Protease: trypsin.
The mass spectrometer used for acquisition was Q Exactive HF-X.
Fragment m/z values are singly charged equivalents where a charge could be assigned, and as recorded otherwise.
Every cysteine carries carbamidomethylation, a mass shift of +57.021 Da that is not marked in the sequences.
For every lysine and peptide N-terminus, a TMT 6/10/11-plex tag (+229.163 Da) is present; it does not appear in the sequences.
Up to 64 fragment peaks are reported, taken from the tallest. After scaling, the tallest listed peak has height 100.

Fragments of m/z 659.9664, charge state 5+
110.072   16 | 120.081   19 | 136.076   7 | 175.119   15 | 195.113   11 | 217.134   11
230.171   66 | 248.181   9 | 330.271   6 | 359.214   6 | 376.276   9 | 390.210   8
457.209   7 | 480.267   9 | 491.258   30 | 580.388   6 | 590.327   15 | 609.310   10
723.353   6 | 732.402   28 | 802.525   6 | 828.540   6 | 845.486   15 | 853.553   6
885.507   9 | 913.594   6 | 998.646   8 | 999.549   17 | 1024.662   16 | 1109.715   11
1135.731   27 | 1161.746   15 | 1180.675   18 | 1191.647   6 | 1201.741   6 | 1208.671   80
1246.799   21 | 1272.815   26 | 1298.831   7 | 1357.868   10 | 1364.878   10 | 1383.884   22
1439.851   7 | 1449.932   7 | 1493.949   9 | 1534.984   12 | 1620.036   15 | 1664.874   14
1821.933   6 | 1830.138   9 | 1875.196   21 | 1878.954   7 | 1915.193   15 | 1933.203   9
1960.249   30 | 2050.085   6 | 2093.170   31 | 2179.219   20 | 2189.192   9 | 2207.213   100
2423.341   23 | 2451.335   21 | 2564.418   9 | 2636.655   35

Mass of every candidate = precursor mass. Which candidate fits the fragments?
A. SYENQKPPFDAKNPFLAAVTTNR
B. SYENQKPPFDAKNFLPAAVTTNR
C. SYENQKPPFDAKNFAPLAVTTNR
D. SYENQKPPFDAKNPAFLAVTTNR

A, namely SYENQKPPFDAKNPFLAAVTTNR. For the b and y ions, the match counts are 15 for A, 13 for B, 11 for C and 11 for D.

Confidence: confident, 99%
Ion assignments: 175.119 -> y(1) | 390.210 -> y(3) | 491.258 -> y(4) | 590.327 -> y(5) | 732.402 -> y(7) | 845.486 -> y(8) | 480.267 -> b(2) | 609.310 -> b(3) | 723.353 -> b(4) | 1208.671 -> b(6) | 1664.874 -> b(10) | 2093.170 -> b(12) | 2207.213 -> b(13) | 2451.335 -> b(15) | 2564.418 -> b(16) | 1191.647 -> b(6)-17 | 2189.192 -> b(13)-18 | 1180.675 -> a(6) | 2179.219 -> a(13) | 2423.341 -> a(15) | 195.113 -> int(PP) | 457.209 -> int(PPFD) | 885.507 -> int(PPFDAK) | 120.081 -> Imm-F | 136.076 -> Imm-Y | 230.171 -> tag ion